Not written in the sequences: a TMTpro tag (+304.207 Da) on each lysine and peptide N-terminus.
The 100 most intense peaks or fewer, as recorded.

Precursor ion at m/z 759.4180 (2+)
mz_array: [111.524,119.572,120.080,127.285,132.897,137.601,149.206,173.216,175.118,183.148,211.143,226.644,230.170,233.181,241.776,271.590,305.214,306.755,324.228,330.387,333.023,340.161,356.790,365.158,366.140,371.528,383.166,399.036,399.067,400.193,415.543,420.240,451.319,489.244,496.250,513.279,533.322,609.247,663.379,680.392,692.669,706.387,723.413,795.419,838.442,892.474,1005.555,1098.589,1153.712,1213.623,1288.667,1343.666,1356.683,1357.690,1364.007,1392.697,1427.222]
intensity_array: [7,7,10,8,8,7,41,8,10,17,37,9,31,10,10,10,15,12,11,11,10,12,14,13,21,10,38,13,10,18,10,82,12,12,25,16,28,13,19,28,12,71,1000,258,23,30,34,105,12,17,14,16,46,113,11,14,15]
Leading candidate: DLFDPIIQD[-18.0106]R (confidence 85%)
Mods: dehydration on D9; Formula: C63[13C]7H109N15[15N]2O20; Monoisotopic mass: 1516.8210 Da; Matched intensity: 75%; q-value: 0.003; Order not shown by the fragments: Q8-D9
Peak labels:
m/z 175.118: y1
m/z 400.193: y3
m/z 513.279: y4
m/z 723.413: y6
m/z 838.442: y7
m/z 1098.589: y9
m/z 420.240: b1
m/z 533.322: b2
m/z 680.392: b3
m/z 795.419: b4
m/z 892.474: b5
m/z 1005.555: b6
m/z 383.166: y3-NH3
m/z 496.250: y4-NH3
m/z 706.387: y6-NH3
m/z 183.148: internal PI-CO
m/z 211.143: internal PI
m/z 324.228: internal PII
m/z 120.080: imm. F
m/z 305.214: whole tag

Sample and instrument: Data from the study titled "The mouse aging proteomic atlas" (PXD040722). Sample species: Mus musculus. The sample: strain: C57BL/6J; genotype: wild type; mixed in run: ages 6, 15, 24 and 30 months. The proteins had been digested by trypsin. The instrument used was Orbitrap Fusion Lumos.